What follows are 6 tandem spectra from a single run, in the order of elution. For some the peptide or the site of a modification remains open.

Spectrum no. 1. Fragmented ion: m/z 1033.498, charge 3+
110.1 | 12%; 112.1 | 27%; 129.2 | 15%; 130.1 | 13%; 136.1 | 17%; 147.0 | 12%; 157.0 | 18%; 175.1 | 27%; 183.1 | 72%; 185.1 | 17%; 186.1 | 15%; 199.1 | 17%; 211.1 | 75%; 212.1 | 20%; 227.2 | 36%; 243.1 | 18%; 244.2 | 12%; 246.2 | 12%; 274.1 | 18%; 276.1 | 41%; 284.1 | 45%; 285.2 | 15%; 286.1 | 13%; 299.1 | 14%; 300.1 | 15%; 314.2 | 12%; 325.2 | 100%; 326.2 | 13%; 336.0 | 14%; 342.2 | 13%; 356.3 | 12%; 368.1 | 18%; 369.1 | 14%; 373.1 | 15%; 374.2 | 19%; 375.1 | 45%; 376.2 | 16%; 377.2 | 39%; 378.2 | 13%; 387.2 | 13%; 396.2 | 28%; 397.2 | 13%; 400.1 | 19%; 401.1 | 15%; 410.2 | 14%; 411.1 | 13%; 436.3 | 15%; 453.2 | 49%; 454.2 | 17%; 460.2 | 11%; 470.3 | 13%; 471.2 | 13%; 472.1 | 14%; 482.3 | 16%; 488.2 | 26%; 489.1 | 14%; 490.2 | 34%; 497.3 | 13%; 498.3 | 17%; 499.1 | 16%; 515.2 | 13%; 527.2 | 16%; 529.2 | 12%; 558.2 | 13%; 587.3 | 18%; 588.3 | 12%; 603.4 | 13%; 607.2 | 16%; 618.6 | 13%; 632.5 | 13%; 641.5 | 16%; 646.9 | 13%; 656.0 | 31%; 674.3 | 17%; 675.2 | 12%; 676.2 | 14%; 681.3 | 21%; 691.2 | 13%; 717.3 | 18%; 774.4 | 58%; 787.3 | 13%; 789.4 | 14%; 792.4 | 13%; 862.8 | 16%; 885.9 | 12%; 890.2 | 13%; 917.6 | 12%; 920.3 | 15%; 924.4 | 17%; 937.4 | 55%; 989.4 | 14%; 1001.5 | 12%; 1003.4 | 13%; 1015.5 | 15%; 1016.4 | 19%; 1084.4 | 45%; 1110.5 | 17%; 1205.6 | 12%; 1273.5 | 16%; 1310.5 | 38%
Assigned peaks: y1+ +R (175.1), y2+ +T (276.1), y3+ +T (377.2), y4+ +I (490.2), y5+ +I (603.4), y6+ +N (717.3), y7+ +G (774.4), y8+ +Y (937.4), y9+ +F (1084.4), y10++ +E (607.2), y11+ +P (1310.5), y11++ (656.0), b2+ +(+26)-LA (211.1), b3+ +N (325.2), b4+ +A (396.2), b5+ +G (453.2), b5++ (227.2), b7+ +LD (681.3), y1-H2O+ (157.0), a2+ (183.1), a4+ (368.1), y17++ or b9-H2O+ (989.4), Imm-H (110.1), Imm-Y (136.1), b5+ M+1 (454.2)
Candidates, best first:
1) (+26)-LANAGLDYYNHNLDTSPEFYGNIITTR | 85%
2) none of these | 15%
Modified residues: an acetaldehyde adduct on the N-terminus

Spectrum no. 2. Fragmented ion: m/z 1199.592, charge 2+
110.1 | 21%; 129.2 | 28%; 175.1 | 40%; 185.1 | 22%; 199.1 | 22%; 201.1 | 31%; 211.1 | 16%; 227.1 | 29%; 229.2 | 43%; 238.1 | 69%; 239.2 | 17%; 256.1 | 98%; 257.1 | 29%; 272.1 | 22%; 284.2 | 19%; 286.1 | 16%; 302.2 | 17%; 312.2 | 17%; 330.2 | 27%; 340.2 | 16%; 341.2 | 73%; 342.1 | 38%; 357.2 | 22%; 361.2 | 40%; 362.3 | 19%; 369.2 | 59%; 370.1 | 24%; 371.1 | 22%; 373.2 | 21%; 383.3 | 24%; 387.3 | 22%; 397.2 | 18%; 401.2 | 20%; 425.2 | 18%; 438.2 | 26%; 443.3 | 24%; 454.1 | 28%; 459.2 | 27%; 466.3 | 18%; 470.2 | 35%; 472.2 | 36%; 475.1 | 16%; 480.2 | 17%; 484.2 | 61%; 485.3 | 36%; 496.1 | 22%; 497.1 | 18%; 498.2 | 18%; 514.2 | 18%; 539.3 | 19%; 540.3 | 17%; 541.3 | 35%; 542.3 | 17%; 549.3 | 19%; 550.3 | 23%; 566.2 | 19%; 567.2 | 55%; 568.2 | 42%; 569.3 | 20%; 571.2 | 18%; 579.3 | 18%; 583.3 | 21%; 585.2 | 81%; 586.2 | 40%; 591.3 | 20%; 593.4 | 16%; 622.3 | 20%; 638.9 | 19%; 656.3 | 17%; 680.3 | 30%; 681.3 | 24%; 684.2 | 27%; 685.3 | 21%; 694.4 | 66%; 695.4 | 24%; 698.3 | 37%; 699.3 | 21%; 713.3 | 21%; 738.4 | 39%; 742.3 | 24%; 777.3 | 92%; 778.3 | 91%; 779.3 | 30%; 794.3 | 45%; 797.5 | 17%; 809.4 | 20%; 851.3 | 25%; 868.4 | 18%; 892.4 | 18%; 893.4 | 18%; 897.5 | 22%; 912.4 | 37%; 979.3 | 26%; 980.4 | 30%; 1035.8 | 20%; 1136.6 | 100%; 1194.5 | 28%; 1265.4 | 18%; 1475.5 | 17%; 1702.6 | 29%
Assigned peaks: y1+ +R (175.1), y2+ +W (361.2), y4+ +TE (591.3), y6+ +GE (777.3), y7+ +N(deam) (892.4), y8+ +S (979.3), b2+ +DI (229.2), b3+ +T (330.2), b5+ +PS (514.2), b6+ +A (585.2), b7+ +L (698.3), y3-H2O+ (472.2), b2-H2O+ (211.1), b3-H2O+ (312.2), b5-H2O+ (496.1), b6-H2O+ (567.2), a2+ (201.1), a3+ (302.2), b7-H2O+ or y12-H2O++ (680.3), b6+ M+1 (586.2), b7+ M+1 (699.3)
Candidates, best first:
1) DITPSALPEPIATLSN(deam)GETEWR | 95%
Modified residues: deamidation on N16
Molecular formula: C105H164N26O38

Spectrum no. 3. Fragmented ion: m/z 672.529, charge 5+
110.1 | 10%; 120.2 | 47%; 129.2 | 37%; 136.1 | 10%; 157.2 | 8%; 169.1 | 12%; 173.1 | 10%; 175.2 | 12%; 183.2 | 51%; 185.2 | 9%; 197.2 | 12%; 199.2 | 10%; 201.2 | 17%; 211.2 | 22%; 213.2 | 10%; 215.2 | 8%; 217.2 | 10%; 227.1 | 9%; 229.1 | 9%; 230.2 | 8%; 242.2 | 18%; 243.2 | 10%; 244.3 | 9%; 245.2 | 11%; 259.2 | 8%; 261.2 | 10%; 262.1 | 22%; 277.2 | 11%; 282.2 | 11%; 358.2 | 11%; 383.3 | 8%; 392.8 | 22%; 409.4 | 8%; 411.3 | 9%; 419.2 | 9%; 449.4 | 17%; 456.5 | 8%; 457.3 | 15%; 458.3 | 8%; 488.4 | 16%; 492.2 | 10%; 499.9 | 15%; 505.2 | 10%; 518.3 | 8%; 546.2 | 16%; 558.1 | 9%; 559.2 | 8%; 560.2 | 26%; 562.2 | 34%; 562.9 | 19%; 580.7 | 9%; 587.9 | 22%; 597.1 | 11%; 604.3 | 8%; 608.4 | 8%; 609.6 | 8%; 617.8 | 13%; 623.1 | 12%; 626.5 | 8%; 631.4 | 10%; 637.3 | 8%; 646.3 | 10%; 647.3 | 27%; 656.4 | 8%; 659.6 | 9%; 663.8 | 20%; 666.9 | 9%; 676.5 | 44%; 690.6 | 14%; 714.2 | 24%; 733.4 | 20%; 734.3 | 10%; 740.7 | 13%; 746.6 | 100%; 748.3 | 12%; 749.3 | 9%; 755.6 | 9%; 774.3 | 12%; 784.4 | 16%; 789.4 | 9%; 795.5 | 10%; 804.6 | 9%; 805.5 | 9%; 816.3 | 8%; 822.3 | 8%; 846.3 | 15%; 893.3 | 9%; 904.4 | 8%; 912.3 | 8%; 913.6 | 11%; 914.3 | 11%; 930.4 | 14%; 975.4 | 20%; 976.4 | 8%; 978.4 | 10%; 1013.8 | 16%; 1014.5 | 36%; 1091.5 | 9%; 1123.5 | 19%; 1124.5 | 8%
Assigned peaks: y1+ +R (175.2), y4+ +ETL (518.3), y5+ +E (647.3), y6+ +H (784.4), y6++ (392.8), y7++ +L (449.4), y9+ +PE (1123.5), y14+++ (609.6), y15++ +E (978.4), y16+++ +A (676.5), y18+++ +PI (746.6), b2+ +LK (242.2), b6+ (733.4), b7+ +L (846.3), b8+ +E (975.4), b8++ (488.4), b11++ +M(ox)PI (666.9), b9++ or y9++ (562.2), Imm-H (110.1), Imm-F (120.2), b6+ M+1 (734.3), b8+ M+1 (976.4), y9+ M+1 (1124.5)
Candidates, best first:
1) LKNDFDLEM(ox)PIAEW(diox)LDKEPELHEETLR | 85%
2) none of these | 15%
Modified residues: oxidation on M9 and dioxidation on W14
Molecular formula: C148H228N36O51S

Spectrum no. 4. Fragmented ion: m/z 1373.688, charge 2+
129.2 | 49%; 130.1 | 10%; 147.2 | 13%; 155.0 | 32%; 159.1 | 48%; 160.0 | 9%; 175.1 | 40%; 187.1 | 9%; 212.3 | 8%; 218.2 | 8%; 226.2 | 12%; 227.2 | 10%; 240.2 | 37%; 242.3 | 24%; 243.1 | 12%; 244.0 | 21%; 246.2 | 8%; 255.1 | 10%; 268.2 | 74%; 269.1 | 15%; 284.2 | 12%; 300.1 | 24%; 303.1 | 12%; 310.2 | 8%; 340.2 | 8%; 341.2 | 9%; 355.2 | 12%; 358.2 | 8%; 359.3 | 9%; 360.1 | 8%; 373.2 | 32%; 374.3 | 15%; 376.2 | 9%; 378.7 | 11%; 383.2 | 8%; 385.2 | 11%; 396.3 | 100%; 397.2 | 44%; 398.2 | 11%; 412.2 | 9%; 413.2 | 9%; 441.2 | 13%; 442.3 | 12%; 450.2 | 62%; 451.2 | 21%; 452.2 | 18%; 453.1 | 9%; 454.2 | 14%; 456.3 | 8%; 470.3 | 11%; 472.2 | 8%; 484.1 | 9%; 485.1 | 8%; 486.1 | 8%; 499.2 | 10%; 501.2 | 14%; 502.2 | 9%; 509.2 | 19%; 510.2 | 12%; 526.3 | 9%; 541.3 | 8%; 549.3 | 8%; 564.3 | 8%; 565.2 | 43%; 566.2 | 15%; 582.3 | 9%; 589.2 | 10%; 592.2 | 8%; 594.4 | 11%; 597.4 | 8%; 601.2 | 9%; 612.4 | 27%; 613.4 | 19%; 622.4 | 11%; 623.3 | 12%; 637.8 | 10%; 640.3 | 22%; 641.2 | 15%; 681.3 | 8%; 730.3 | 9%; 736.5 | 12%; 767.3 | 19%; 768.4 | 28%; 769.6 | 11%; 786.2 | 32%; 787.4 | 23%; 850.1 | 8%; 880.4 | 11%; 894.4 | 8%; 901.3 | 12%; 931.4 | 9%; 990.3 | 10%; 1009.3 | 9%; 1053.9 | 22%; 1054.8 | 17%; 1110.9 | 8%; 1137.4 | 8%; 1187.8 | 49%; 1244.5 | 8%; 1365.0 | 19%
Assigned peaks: y1+ +R (175.1), y2+ +Q (303.1), y3+ +F (450.2), y4+ +D (565.2), y6+ +SD (767.3), y7+ +L (880.4), b2+ +EG (187.1), b3+ +W (373.2), b4+ +P (470.3), b6+ +GI (640.3), b7+ +K (768.4), b5-H2O+ (509.2), a5+ (499.2), a6+ (612.4), y3+ M+1 (451.2), y4+ M+1 (566.2), b7+ M+1 (769.6)
Candidates, best first:
1) EGWPGIKPEILGGFQQQLSDDFQR selected as M+1 | 45%
2) EGWPGIKPEILGGFQQQ(deam)LSDDFQR | 35%
3) EGWPGIKPEILGGFQQ(deam)QLSDDFQR | 10%

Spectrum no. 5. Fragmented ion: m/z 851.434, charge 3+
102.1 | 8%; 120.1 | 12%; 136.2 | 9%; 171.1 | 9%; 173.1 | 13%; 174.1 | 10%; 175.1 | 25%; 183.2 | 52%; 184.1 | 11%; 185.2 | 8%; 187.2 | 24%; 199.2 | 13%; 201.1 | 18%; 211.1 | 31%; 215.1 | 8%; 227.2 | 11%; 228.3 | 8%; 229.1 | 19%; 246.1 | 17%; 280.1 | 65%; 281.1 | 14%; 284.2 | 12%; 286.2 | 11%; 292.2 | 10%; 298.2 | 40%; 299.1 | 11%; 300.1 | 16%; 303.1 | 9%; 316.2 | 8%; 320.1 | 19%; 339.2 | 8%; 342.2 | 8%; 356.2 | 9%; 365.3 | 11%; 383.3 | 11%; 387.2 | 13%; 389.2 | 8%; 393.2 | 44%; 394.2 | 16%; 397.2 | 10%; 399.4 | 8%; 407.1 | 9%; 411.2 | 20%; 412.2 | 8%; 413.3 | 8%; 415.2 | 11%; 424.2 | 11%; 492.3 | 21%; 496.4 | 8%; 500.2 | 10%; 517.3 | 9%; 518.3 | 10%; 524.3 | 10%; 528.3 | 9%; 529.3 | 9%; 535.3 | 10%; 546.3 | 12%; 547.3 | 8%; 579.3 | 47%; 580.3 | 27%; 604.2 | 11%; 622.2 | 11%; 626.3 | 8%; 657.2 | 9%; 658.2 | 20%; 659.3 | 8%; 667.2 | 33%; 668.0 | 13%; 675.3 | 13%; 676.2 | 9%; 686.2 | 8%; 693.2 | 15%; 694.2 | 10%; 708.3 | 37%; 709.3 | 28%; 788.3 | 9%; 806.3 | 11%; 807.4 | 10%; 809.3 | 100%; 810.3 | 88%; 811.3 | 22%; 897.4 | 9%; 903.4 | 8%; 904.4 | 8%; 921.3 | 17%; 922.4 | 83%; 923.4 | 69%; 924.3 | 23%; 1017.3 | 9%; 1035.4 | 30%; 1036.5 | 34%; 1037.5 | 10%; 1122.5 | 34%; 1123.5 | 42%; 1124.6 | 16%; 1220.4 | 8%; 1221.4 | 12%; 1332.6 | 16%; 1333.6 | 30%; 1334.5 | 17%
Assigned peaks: y1+ +R (175.1), y2+ +A (246.1), y3+ +F (393.2), y4+ +V (492.3), y5+ +S (579.3), y6+ +E (708.3), y7+ +T (809.3), y8+ +I (922.4), y9+ +L (1035.4), y10+ +S (1122.5), y12++ +PL (667.2), b2+ +W(diox)T (320.1), b3+ +S (407.1), b4+ +Q (535.3), b5+ +S (622.2), b6+ +A (693.2), b7+ +L (806.3), b11+ (1220.4), b3-H2O+ (389.2), b5-H2O+ (604.2), b8-H2O+ (903.4), b8-NH3+ or y8-H2O+ (904.4), Imm-F (120.1), y3+ M+1 (394.2)
Candidates, best first:
1) W(diox)TSQSALDLGEPLSLITESVFAR | 85%
2) none of these | 15%
Modified residues: dioxidation on W1
Molecular formula: C113H178N28O39

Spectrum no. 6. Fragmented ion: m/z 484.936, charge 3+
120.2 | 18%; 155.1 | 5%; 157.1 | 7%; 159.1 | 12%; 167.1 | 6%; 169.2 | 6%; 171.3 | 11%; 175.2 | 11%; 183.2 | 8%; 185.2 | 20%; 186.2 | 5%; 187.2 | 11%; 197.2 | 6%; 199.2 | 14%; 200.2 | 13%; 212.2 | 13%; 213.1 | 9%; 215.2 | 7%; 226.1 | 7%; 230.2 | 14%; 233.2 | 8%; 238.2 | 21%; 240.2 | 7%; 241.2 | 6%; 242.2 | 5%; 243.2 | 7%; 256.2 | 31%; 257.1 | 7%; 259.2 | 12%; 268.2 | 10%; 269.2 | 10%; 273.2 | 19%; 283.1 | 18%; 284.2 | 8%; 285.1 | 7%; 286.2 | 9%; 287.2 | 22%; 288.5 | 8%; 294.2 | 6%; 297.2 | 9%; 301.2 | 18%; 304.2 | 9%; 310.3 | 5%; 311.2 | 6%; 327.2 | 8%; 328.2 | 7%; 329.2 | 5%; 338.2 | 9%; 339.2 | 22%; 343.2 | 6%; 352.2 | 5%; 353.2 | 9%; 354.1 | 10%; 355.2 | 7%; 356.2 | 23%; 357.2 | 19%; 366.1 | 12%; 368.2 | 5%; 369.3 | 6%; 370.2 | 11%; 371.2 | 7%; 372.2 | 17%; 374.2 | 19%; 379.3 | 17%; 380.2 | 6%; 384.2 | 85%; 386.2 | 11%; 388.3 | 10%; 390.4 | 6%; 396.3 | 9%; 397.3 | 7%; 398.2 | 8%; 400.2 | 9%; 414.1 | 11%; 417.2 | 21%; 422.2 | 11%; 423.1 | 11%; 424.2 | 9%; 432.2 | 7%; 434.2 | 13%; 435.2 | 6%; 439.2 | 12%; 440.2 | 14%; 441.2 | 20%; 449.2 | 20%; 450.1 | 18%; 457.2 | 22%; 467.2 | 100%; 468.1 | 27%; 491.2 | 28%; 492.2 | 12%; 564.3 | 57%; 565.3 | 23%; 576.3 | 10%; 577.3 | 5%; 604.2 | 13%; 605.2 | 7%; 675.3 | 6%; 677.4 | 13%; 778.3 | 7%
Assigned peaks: y1+ +R (175.2), y2+ +E (304.2), y3+ +L (417.2), y4+ +F (564.3), y5+ +I (677.4), y6+ +T (778.3), b3+ +(ac)-IFM (434.2), b4+ +G (491.2), b5+ +L (604.2), b6+ +A (675.3), b6++ (338.2), Imm-F (120.2), b4+ M+1 (492.2), y4+ M+1 (565.3)
Candidates, best first:
1) (ac)-IFMGLATIFLER | 85%
2) none of these | 15%
Modified residues: acetylation on the N-terminus
Molecular formula: C69H109N15O17S

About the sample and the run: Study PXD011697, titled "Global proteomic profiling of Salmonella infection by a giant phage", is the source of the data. The sample under study is from Salmonella phage SPN3US. enzyme=trypsin. MS/MS acquired on Orbitrap Fusion Lumos. MS2 resolution: low (0.5 m/z tolerance).